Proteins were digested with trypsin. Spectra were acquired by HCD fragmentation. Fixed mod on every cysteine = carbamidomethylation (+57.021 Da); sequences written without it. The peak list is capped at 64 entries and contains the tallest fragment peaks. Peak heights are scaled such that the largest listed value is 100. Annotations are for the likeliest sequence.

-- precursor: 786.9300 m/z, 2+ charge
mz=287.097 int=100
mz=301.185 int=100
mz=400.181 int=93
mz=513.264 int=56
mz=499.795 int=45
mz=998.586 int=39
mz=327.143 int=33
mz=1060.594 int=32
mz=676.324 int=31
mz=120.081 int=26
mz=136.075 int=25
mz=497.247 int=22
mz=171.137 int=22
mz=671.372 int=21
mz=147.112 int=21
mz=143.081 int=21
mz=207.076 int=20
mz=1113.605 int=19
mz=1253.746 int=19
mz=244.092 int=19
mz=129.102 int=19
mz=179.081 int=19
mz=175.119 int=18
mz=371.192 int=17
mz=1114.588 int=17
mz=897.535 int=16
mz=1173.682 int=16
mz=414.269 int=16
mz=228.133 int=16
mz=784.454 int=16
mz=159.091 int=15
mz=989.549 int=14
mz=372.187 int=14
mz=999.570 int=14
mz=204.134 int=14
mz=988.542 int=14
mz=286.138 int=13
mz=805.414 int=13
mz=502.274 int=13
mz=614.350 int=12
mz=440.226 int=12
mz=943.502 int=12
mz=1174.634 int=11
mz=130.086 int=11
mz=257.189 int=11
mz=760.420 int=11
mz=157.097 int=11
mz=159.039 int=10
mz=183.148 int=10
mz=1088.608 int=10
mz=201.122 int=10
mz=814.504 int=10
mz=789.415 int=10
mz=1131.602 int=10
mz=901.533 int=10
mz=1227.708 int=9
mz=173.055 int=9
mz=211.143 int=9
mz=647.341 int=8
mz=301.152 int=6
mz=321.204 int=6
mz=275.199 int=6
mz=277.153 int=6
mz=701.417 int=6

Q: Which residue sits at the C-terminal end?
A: Lysine [K].

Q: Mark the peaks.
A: 147.112 = y1 +K, 204.134 = y2 +G, 301.185 = y3 +P, 414.269 = y4 +L, 671.372 = y6 +EQ, 784.454 = y7 +L, 897.535 = y8 +L, 1060.594 = y9 +Y, 1173.682 = y10 +I, 159.039 = b1 +(+43.01)-D, 287.097 = b2 +Q, 400.181 = b3 +L, 513.264 = b4 +I, 676.324 = b5 +Y, 789.415 = b6 +L, 129.102 = y1-H2O, 130.086 = y1-NH3, 372.187 = a3, 183.148 = int(LP-CO), 211.143 = int(LP), 277.153 = int(IY), 371.192 = int(LEQ), 136.075 = immonium Y

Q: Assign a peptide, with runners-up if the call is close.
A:
  (+43.01)-DQLIYLLEQLPGK (confidence 99%)

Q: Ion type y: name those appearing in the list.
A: y1, y2, y3, y4, y6, y7, y8, y9 and y10.